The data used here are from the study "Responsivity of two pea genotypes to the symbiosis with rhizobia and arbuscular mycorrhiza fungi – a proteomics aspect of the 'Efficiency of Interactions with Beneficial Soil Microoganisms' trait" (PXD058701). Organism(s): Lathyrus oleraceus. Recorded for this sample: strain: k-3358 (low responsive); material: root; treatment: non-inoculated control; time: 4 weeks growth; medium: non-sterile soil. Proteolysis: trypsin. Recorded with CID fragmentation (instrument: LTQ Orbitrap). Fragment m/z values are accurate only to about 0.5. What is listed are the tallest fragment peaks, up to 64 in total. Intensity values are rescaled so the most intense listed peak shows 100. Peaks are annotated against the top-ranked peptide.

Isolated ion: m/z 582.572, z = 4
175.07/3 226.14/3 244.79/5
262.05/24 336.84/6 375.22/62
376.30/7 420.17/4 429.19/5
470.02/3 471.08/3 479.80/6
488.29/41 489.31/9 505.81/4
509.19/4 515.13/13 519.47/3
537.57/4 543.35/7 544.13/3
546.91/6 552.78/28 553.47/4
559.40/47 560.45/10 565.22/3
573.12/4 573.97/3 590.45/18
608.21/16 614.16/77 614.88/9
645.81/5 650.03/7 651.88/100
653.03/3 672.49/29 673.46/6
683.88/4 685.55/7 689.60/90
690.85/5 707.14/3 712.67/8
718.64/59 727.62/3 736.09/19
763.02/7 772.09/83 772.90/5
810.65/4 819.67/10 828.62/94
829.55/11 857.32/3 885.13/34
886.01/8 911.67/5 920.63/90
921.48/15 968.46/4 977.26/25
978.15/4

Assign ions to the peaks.
- 175.07: y1
- 262.05: y2
- 375.22: y3
- 488.29: y4
- 559.40: y5
- 672.49: y6
- 650.03: y11²⁺
- 685.55: y12²⁺
- 736.09: y13²⁺
- 857.32: b7
- 772.09: b13²⁺
- 828.62: b14²⁺
- 552.78: b14³⁺
- 885.13: b15²⁺
- 590.45: b15³⁺
- 920.63: b16²⁺
- 614.16: b16³⁺
- 977.26: b17²⁺
- 651.88: b17³⁺
- 689.60: b18³⁺
- 718.64: b19³⁺
- 819.67: b14-H2O²⁺
- 376.30: y3 M+1
- 489.31: y4 M+1
- 560.45: y5 M+1
- 673.46: y6 M+1

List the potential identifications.
ERLDETLTANRNEILALLSR, probability 99%

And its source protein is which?
Sucrose synthase (Sus1, Q9T0M9, Pisum sativum), residues 14 to 33; it is shared, with other genes numbering 1.

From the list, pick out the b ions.
b7, b13, b14, b15, b16, b17, b18 and b19.